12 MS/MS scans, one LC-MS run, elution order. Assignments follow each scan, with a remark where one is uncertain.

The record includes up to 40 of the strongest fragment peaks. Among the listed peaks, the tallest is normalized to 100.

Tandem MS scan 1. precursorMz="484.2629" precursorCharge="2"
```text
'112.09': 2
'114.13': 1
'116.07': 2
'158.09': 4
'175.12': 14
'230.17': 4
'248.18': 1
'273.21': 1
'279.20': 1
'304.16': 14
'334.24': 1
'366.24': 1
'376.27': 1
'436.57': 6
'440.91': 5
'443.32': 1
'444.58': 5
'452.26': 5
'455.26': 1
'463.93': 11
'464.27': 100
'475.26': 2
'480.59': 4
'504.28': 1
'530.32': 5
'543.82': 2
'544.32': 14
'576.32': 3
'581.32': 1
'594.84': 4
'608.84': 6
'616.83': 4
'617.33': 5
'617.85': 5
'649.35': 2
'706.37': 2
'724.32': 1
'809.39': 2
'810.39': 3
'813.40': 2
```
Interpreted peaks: 112.09 = immonium R-NH3; 158.09 = y1-NH3; 175.12 = y1; 230.17 = intact tag; 475.26 = precursor-H2O^2+; 649.35 = b5; 706.37 = b6
Assignment: [+229.1629]-GGTFGGSR (fair)

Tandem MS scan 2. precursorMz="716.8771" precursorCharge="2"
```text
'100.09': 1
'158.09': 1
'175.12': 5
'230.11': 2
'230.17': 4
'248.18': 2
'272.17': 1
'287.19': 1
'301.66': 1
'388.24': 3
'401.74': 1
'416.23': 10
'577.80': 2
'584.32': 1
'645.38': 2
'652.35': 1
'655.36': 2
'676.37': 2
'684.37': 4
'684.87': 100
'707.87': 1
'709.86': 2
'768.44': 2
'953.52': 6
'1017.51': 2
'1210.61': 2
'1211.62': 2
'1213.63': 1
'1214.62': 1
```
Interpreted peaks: 158.09 = y1-NH3; 175.12 = y1; 230.17 = intact tag; 287.19 = b1; 388.24 = a2; 416.23 = b2; 584.32 = b4; 655.36 = b5; 684.87 = precursor-CH4SO^2+; 707.87 = precursor-H2O^2+; 768.44 = b6; 953.52 = y10-CH4SO; 1017.51 = y10
Assignment: [+229.1629]-GEPAAISGQAM[+15.9949]R (good)
Taxon: Oceanidesulfovibrio marinus
Order not shown by the fragments: P3-A4, S7-M11

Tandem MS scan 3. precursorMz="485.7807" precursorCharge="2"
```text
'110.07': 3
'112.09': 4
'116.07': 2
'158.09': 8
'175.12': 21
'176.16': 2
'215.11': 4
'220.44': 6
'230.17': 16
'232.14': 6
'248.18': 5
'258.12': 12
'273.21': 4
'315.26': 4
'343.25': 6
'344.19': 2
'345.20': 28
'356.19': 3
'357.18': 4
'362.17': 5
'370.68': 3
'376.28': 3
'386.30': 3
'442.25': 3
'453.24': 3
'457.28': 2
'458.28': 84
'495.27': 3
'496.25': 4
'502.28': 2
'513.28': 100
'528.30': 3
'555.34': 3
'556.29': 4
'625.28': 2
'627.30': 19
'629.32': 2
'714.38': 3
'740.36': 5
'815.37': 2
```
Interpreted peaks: 112.09 = immonium R-NH3; 158.09 = y1-NH3; 175.12 = y1; 215.11 = y2-NH3; 230.17 = intact tag; 232.14 = y2; 315.26 = a1; 343.25 = b1; 458.28 = b2; 495.27 = y5-H2O; 496.25 = y5-NH3; 513.28 = y5; 555.34 = b3
Assignment: [+229.1629]-IDPPSGR (fair)

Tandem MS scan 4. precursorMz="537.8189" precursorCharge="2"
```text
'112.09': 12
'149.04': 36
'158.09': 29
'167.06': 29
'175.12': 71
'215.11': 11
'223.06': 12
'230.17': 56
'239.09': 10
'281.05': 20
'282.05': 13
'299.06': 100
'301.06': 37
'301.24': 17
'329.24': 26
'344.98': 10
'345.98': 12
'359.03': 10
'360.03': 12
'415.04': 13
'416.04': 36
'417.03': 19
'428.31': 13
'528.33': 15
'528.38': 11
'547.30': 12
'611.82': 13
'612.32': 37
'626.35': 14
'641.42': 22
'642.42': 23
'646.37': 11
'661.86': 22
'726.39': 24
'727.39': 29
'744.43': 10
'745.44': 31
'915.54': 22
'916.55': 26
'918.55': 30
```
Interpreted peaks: 112.09 = immonium R-NH3; 158.09 = y1-NH3; 175.12 = y1; 230.17 = intact tag; 641.42 = b4
Assignment: [+229.1629]-NLLAVC[+57.0215]R (speculative); or [+229.1629]-NLALVC[+57.0215]R (speculative)
Two adjacent residues could be the other way round.

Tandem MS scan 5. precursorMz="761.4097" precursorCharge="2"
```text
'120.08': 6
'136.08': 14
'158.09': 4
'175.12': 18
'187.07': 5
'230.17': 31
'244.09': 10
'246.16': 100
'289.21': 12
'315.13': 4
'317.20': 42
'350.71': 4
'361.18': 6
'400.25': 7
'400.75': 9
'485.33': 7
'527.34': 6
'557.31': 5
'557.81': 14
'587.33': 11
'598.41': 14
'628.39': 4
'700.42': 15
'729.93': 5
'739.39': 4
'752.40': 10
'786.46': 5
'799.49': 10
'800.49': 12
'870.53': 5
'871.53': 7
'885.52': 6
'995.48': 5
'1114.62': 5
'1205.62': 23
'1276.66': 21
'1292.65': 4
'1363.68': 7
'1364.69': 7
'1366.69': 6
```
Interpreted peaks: 158.09 = y1-NH3; 175.12 = y1; 187.07 = int. DA; 230.17 = intact tag; 246.16 = y2; 289.21 = a1; 317.20 = b1; 361.18 = y3; 752.40 = precursor-H2O^2+; 1205.62 = y8; 1276.66 = b7
Assignment: [+229.1629]-SK[+229.1629]NM[+15.9949]PEDAR (tentative)

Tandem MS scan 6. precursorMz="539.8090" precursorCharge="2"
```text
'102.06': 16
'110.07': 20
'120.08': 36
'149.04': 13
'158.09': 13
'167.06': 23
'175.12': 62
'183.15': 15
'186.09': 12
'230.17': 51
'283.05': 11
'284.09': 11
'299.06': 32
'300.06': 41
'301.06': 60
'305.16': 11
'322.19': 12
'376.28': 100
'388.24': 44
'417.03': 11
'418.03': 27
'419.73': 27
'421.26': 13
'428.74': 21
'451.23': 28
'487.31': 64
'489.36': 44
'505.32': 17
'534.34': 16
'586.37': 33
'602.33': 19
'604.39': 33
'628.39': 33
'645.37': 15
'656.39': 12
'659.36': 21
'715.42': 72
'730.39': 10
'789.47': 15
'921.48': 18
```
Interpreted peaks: 158.09 = y1-NH3; 175.12 = y1; 230.17 = intact tag; 388.24 = b2; 487.31 = b3; 586.37 = b4
Assignment: [+229.1629]-SAVVSGSSR (speculative)

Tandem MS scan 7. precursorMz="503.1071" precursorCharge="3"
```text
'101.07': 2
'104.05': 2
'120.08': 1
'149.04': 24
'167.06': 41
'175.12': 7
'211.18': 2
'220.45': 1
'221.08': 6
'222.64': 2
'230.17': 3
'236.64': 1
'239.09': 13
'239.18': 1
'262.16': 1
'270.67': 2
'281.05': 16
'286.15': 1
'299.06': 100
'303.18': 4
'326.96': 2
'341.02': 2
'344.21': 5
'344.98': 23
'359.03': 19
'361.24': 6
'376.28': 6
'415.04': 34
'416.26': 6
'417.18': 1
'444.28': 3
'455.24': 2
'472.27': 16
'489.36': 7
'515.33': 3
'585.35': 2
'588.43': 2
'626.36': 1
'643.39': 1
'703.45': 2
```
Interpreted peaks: no ion series assigned
Assignment: no reliable match

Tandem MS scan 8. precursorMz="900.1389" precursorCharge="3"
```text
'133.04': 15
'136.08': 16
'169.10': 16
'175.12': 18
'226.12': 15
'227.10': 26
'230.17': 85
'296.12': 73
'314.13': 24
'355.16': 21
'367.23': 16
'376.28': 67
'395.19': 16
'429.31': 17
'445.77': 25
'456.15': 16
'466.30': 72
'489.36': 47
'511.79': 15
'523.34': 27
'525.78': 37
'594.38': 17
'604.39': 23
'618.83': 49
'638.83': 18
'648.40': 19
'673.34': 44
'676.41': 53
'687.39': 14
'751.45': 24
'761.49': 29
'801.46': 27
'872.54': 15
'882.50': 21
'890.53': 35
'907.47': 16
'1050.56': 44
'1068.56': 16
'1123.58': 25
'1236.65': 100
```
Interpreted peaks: no ion series assigned
Assignment: unidentified

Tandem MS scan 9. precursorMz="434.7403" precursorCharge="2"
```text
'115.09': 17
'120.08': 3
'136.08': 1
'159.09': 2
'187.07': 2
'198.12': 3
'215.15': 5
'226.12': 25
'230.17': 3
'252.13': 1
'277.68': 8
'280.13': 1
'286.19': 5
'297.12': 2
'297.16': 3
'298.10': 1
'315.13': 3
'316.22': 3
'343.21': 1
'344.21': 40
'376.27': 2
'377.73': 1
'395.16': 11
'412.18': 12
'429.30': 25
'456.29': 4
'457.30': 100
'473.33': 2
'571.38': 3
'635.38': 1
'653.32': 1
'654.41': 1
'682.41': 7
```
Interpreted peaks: no ion series assigned
Assignment: unknown

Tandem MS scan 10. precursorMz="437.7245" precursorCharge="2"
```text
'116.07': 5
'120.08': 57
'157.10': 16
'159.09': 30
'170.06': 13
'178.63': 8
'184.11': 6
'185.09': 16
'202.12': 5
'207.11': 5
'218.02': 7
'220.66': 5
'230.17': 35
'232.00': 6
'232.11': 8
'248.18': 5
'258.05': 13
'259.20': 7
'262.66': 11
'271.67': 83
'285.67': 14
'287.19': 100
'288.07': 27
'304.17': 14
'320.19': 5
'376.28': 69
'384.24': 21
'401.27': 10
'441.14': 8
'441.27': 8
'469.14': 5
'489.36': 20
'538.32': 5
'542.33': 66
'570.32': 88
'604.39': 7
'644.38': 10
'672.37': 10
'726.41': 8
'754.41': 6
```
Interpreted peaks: no ion series assigned
Assignment: unassigned

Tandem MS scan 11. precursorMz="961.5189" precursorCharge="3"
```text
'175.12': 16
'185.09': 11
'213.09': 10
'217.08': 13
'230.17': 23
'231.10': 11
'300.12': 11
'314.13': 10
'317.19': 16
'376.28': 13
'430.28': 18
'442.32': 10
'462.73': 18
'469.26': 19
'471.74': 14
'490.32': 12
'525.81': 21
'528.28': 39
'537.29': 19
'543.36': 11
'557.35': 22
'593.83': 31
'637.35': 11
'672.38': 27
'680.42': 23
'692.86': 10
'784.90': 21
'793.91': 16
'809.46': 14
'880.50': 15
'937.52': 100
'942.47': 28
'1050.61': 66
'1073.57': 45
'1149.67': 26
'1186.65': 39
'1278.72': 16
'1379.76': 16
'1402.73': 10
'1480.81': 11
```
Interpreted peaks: no ion series assigned
Assignment: unassigned

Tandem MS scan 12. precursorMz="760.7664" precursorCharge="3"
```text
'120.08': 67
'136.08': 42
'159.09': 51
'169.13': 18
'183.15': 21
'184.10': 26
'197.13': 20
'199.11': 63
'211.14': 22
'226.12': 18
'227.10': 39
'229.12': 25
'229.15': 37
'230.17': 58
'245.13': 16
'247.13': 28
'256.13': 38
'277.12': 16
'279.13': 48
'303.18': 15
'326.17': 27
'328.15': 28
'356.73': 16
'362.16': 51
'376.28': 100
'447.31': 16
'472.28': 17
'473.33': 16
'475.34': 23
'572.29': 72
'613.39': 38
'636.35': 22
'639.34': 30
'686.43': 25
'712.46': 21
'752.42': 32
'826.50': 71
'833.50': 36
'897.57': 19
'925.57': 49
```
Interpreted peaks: no ion series assigned
Assignment: unidentified

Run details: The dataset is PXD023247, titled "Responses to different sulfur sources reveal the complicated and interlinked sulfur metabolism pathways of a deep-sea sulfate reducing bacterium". Sample origin: Oceanidesulfovibrio marinus. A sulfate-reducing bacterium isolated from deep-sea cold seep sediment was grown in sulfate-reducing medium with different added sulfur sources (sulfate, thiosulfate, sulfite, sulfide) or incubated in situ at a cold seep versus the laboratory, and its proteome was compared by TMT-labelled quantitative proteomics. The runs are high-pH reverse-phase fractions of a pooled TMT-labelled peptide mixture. Sample details: run type: fraction series; strain: CS1; material: cells. Enzyme: trypsin. Measured on Q Exactive Plus (HCD).